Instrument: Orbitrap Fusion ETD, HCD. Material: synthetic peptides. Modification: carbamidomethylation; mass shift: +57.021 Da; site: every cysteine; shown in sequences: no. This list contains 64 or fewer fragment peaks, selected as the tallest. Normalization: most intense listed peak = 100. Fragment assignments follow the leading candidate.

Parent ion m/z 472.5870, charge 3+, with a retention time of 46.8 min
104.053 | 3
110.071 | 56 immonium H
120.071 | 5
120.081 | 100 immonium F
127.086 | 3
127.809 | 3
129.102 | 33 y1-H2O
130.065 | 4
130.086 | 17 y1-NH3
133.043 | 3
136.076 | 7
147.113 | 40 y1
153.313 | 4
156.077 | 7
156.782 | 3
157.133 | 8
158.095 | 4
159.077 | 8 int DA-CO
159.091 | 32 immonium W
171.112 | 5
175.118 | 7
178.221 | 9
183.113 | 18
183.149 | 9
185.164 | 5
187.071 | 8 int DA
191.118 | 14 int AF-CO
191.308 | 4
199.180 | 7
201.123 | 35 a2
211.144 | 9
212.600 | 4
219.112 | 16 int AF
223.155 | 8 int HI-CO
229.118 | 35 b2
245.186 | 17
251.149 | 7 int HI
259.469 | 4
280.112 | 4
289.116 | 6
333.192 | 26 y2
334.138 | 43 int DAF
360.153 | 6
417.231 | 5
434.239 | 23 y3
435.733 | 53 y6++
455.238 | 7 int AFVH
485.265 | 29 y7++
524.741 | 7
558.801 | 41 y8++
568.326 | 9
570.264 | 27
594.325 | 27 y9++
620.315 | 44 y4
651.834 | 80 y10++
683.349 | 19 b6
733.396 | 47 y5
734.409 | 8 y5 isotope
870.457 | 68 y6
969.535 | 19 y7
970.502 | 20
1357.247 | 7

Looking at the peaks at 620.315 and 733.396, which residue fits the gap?
The two peaks differ by 113.081; this matches leucine or isoleucine (L/I), residue mass 113.084.

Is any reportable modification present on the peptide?
No, none.

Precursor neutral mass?
The neutral mass is 1414.739 Da, from (m/z − 1.00728) × 3.

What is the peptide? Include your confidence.
IDAFVHIWTWK [99%]

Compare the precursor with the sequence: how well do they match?
Expected m/z 472.5872; deviation -0.4 ppm.

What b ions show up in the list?
b2 and b6.

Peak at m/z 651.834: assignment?
Assignment for m/z 651.834: y10++, i.e. the last 10 residues (DAFVHIWTWK), charge 2+.